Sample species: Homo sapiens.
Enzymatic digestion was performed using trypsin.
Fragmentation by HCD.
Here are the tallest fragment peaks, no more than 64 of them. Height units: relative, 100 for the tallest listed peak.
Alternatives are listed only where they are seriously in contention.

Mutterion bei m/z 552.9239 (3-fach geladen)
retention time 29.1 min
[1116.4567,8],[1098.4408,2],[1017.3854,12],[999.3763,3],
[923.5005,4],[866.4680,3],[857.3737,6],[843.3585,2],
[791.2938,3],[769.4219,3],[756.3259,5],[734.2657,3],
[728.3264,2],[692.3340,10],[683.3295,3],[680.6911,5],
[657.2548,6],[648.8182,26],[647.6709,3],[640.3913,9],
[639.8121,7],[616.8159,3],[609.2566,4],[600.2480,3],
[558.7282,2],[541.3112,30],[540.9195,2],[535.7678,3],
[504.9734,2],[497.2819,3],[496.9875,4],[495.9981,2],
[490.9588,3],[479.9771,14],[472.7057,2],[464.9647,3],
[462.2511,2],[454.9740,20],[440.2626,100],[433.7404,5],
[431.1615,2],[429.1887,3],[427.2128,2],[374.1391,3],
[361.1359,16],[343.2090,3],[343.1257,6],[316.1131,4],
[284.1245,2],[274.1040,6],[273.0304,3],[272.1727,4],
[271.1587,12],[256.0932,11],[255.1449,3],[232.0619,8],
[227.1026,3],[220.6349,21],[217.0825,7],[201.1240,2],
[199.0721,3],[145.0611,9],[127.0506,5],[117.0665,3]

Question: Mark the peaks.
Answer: [(272.1727, "y2"), (343.2090, "y3"), (440.2626, "y4"), (220.6349, "y4++"), (541.3112, "y5"), (271.1587, "y5++"), (769.4219, "y7"), (866.4680, "y8"), (433.7404, "y8++"), (923.5005, "y9"), (462.2511, "y9++"), (535.7678, "y10++"), (648.8182, "y12++"), (692.3340, "y13++"), (145.0611, "b2"), (274.1040, "b3"), (361.1359, "b4"), (734.2657, "b7"), (791.2938, "b8"), (1017.3854, "b10"), (1116.4567, "b11"), (255.1449, "y2-NH3"), (616.8159, "y12-CH4SO++"), (639.8121, "y12-H2O++"), (683.3295, "y13-H2O++"), (127.0506, "b2-H2O"), (256.0932, "b3-H2O"), (343.1257, "b4-H2O"), (999.3763, "b10-H2O"), (1098.4408, "b11-H2O"), (117.0665, "a2"), (199.0721, "SE-H2O internal"), (201.1240, "VT internal"), (217.0825, "SE internal"), (227.1026, "PE internal"), (284.1245, "GPE internal"), (374.1391, "PEM[Oxidation] internal"), (431.1615, "PEM[Oxidation]G internal"), (657.2548, "PEM[Oxidation]GPE internal")]

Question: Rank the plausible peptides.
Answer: GSESPEM[Oxidation]GPEVTPAPR
Assignment confidence: 99%
Also possible: none in contention